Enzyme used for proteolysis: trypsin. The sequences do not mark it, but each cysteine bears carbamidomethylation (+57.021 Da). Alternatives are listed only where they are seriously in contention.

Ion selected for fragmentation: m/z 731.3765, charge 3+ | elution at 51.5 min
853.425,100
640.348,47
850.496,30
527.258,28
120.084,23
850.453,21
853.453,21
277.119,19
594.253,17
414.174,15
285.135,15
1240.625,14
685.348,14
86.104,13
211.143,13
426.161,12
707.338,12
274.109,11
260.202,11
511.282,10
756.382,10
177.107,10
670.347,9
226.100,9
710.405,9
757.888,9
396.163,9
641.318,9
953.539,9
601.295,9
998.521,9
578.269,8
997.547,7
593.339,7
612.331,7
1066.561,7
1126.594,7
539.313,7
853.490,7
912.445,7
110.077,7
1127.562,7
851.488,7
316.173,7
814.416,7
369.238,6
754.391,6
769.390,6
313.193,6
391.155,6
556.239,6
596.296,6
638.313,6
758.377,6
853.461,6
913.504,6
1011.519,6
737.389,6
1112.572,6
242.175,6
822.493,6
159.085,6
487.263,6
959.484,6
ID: HFEIIPLFENVPAFYDLK - 65%; HFEIIPIFENVPAFYDLK - 30%
Marked peaks, assuming the first: [(640.348, "b5"), (850.496, "b7"), (527.258, "b4"), (853.453, "y7"), (594.253, "PAFYD internal"), (414.174, "b3"), (285.135, "b2"), (1240.625, "b10"), (685.348, "y5"), (426.161, "FYD internal"), (707.338, "PAFYDL internal"), (260.202, "y2"), (756.382, "y6"), (670.347, "b11^2"), (396.163, "b3-H2O"), (601.295, "PLFEN internal"), (997.547, "b8"), (1066.561, "y9"), (1126.594, "b9"), (754.391, "b13^2"), (737.389, "b6")]